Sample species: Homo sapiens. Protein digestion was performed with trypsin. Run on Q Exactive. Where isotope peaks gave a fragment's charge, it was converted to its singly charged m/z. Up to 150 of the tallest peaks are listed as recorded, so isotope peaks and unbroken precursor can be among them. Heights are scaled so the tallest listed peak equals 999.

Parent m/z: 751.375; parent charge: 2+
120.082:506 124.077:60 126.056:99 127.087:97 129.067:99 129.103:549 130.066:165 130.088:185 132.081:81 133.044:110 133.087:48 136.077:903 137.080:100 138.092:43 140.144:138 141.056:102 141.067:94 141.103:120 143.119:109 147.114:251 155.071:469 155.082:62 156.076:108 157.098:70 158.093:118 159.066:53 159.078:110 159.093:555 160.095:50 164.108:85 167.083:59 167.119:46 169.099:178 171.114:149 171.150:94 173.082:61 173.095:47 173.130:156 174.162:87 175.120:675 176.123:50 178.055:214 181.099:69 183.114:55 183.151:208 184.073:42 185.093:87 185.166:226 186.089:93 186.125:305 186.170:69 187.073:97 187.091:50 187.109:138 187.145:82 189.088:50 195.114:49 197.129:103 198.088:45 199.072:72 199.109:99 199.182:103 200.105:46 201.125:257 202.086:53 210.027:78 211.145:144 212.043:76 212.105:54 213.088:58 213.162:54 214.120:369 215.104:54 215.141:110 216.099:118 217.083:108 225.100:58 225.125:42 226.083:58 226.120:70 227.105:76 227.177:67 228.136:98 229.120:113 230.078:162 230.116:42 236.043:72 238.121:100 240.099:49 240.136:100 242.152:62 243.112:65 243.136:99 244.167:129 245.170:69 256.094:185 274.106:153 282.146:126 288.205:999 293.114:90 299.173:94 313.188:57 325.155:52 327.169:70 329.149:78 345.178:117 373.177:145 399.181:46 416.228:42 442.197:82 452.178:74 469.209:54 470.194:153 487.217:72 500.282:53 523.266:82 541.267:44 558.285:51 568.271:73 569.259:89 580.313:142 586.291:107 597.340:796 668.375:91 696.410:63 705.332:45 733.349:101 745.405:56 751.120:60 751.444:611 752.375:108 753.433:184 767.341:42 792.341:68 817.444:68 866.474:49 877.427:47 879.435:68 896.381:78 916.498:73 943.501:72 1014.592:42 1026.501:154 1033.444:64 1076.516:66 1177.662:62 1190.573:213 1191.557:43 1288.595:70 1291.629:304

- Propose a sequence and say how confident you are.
  LPTGGC(cam)YGVPPDLR (high, 99%)

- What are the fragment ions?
  y1 (175.120) | y2 (288.205) | y4 (500.282) | y5 (597.340) | y6 (696.410) | y7 (753.433) | y8 (916.498) | y11 (1190.573) | y12 (1291.629) | b2 (211.145) | y1-NH3 (158.093) | y5-NH3 (580.313) | a2 (183.151) | internal TGG-H2O (198.088) | internal TGG (216.099) | imm C(cam) (133.044) | imm Y (136.077) | imm Y isotope (137.080) | y1 isotope (176.123)

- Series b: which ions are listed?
  b2.

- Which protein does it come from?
  Integrin alpha-4 (ITGA4, P13612), residues 160 to 173.

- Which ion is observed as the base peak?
  At m/z 288.205 the ion is y2, which denotes the last 2 residues (LR), charge 1+.

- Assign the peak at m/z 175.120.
  m/z 175.120 represents y1, namely the last residue (R), charge 1+.